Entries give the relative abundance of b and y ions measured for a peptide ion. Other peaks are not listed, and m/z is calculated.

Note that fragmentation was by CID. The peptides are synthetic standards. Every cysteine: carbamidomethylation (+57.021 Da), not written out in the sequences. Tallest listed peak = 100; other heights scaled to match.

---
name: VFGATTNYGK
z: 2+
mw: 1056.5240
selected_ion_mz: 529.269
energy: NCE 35
peak_list:
- [204.134, 1, "y(2)"]
- [247.144, 21, "b(2)"]
- [304.166, 6, "b(3)"]
- [342.172, 1, "y(6)^2"]
- [367.198, 1, "y(3)"]
- [375.203, 7, "b(4)"]
- [406.201, 1, "y(8)^2"]
- [476.250, 2, "b(5)"]
- [479.735, 12, "y(9)^2"]
- [481.241, 3, "y(4)"]
- [577.298, 1, "b(6)"]
- [582.288, 8, "y(5)"]
- [683.336, 25, "y(6)"]
- [691.341, 1, "b(7)"]
- [754.373, 5, "y(7)"]
- [811.394, 100, "y(8)"]
- [854.404, 1, "b(8)"]
- [911.426, 1, "b(9)"]
- [958.463, 5, "y(9)"]

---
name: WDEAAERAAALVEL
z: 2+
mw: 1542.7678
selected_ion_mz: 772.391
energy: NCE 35
peak_list:
- [261.145, 8, "y(2)"]
- [302.114, 3, "b(2)"]
- [360.213, 21, "y(3)"]
- [431.156, 3, "b(3)"]
- [465.209, 1, "b(8)^2"]
- [473.297, 10, "y(4)"]
- [486.280, 1, "y(9)^2"]
- [500.728, 2, "b(9)^2"]
- [502.193, 2, "b(4)"]
- [521.798, 2, "y(10)^2"]
- [536.246, 9, "b(10)^2"]
- [544.334, 11, "y(5)"]
- [557.317, 7, "y(11)^2"]
- [573.230, 2, "b(5)"]
- [592.788, 56, "b(11)^2"]
- [615.371, 6, "y(6)"]
- [621.838, 5, "y(12)^2"]
- [642.323, 83, "b(12)^2"]
- [686.408, 3, "y(7)"]
- [702.273, 3, "b(6)"]
- [706.844, 100, "b(13)^2"]
- [842.509, 5, "y(8)"]
- [858.374, 9, "b(7)"]
- [929.411, 11, "b(8)"]
- [971.552, 5, "y(9)"]
- [1000.448, 45, "b(9)"]
- [1042.589, 5, "y(10)"]
- [1071.485, 42, "b(10)"]
- [1113.626, 3, "y(11)"]
- [1184.569, 81, "b(11)"]
- [1242.669, 2, "y(12)"]
- [1283.638, 73, "b(12)"]
- [1357.696, 1, "y(13)"]
- [1412.680, 1, "b(13)"]

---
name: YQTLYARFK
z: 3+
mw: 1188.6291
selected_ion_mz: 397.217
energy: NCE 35
peak_list:
- [147.113, 3, "y(1)"]
- [261.163, 1, "y(4)^2"]
- [292.129, 17, "b(2)"]
- [294.181, 1, "y(2)"]
- [342.695, 4, "y(5)^2"]
- [393.177, 1, "b(3)"]
- [399.237, 1, "y(6)^2"]
- [449.761, 100, "y(7)^2"]
- [450.282, 100, "y(3)"]
- [513.790, 16, "y(8)^2"]
- [521.319, 2, "y(4)"]
- [522.269, 6, "b(8)^2"]
- [669.324, 1, "b(5)"]
- [684.383, 4, "y(5)"]
- [797.467, 1, "y(6)"]

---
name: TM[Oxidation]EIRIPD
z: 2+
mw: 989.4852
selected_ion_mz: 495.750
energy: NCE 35
peak_list:
- [231.098, 73, "y(2)"]
- [249.090, 29, "b(2)"]
- [307.187, 1, "y(5)^2"]
- [324.163, 4, "b(5)^2"]
- [344.182, 11, "y(3)"]
- [371.708, 3, "y(6)^2"]
- [378.133, 14, "b(3)"]
- [380.705, 10, "b(6)^2"]
- [429.231, 12, "b(7)^2"]
- [445.226, 9, "y(7)^2"]
- [491.217, 1, "b(4)"]
- [500.283, 5, "y(4)"]
- [613.367, 29, "y(5)"]
- [647.318, 14, "b(5)"]
- [742.409, 100, "y(6)"]
- [760.402, 97, "b(6)"]
- [857.455, 1, "b(7)"]
- [889.445, 2, "y(7)"]

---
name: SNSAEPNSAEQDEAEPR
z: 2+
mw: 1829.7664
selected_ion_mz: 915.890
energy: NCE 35
peak_list:
- [272.172, 12, "y(2)"]
- [289.114, 2, "b(3)"]
- [360.151, 4, "b(4)"]
- [401.214, 7, "y(3)"]
- [472.251, 6, "y(4)"]
- [487.215, 5, "y(8)^2"]
- [489.194, 11, "b(5)"]
- [566.249, 1, "y(10)^2"]
- [586.247, 1, "b(6)"]
- [601.294, 6, "y(5)"]
- [623.271, 2, "y(11)^2"]
- [671.797, 20, "y(12)^2"]
- [700.290, 2, "b(7)"]
- [716.321, 14, "y(6)"]
- [736.318, 3, "y(13)^2"]
- [771.837, 1, "y(14)^2"]
- [787.322, 6, "b(8)"]
- [815.353, 22, "y(15)^2"]
- [844.380, 17, "y(7)"]
- [858.359, 3, "b(9)"]
- [872.374, 9, "y(16)^2"]
- [973.422, 13, "y(8)"]
- [987.401, 2, "b(10)"]
- [1044.459, 10, "y(9)"]
- [1115.460, 5, "b(11)"]
- [1131.491, 12, "y(10)"]
- [1230.487, 2, "b(12)"]
- [1245.534, 6, "y(11)"]
- [1342.587, 100, "y(12)"]
- [1430.567, 6, "b(14)"]
- [1471.630, 7, "y(13)"]
- [1542.667, 2, "y(14)"]
- [1559.609, 11, "b(15)"]
- [1656.662, 1, "b(16)"]

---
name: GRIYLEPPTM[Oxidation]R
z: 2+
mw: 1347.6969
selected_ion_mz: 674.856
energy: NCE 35
peak_list:
- [214.130, 2, "b(2)"]
- [302.184, 1, "b(5)^2"]
- [309.157, 1, "y(5)^2"]
- [322.154, 1, "y(2)"]
- [327.214, 1, "b(3)"]
- [415.232, 1, "b(7)^2"]
- [423.202, 1, "y(3)"]
- [430.221, 1, "y(7)^2"]
- [490.277, 1, "b(4)"]
- [511.752, 1, "y(8)^2"]
- [514.282, 2, "b(9)^2"]
- [520.255, 1, "y(4)"]
- [568.294, 1, "y(9)^2"]
- [603.361, 5, "b(5)"]
- [617.308, 62, "y(5)"]
- [646.345, 10, "y(10)^2"]
- [732.404, 100, "b(6)"]
- [746.350, 2, "y(6)"]
- [829.457, 2, "b(7)"]
- [859.434, 2, "y(7)"]
- [926.509, 1, "b(8)"]
- [1022.498, 4, "y(8)"]
- [1027.557, 2, "b(9)"]
- [1135.582, 5, "y(9)"]
- [1174.593, 4, "b(10)"]